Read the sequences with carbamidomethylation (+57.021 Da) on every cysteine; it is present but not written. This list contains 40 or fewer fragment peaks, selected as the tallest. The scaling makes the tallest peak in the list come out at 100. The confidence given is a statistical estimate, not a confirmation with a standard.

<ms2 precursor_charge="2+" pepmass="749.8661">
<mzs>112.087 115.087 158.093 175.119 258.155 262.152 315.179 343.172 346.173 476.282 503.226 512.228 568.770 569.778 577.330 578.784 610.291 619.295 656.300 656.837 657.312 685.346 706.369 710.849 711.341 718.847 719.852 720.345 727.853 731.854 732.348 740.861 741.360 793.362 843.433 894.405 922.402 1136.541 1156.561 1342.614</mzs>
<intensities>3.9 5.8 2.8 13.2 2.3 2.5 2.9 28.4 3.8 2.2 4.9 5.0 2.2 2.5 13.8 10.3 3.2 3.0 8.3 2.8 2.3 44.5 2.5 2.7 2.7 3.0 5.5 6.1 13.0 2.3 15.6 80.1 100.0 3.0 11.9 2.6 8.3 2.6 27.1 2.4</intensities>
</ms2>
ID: EGRPSEHETLTSR (prob. 99%)
Molecular formula: C60H99N21O24
Calculated mass: 1497.7172 Da
Precursor error: +0.3 ppm
Bonds covered: 10 of 12
Stretches of unproven order: P4-E6
Ion assignments: imm(R-NH3) 112.087 | y1-NH3+ 158.093 | y1+ 175.119 | y2+ 262.152 | a3+ 315.179 | b3+ 343.172 | y3-NH3+ 346.173 | y4+ 476.282 | b9-H2O++ 503.226 | b9++ 512.228 | b10++ 568.770 | y10-H2O++ 569.778 | y5+ 577.330 | y10++ 578.784 | b11-H2O++ 610.291 | b11++ 619.295 | b6+ 656.300 | y11++ 656.837 | y12++ 685.346 | y6+ 706.369 | prec-H2O++ 740.861 | prec-NH3++ 741.360 | b7+ 793.362 | y7+ 843.433 | a8+ 894.405 | b8+ 922.402 | b10+ 1136.541 | y10+ 1156.561

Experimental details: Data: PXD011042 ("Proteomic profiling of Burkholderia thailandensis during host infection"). The study's record names Homo sapiens and Burkholderia thailandensis. The study applies BONCAT labelling (azidonorleucine incorporated through an engineered methionyl-tRNA synthetase, then biotin click chemistry and streptavidin enrichment) to Burkholderia thailandensis. It profiles the bacterial proteome during infection of A549 human lung epithelial cells and compares it with bacterial monoculture in LB. Input lysates and enriched eluates were analysed, with three biological replicates per condition for the quantitative comparison. Sample details: extract: total lysate (input); fraction: gel band 9. The proteins underwent trypsin digestion. Acquisition was done on Q Exactive.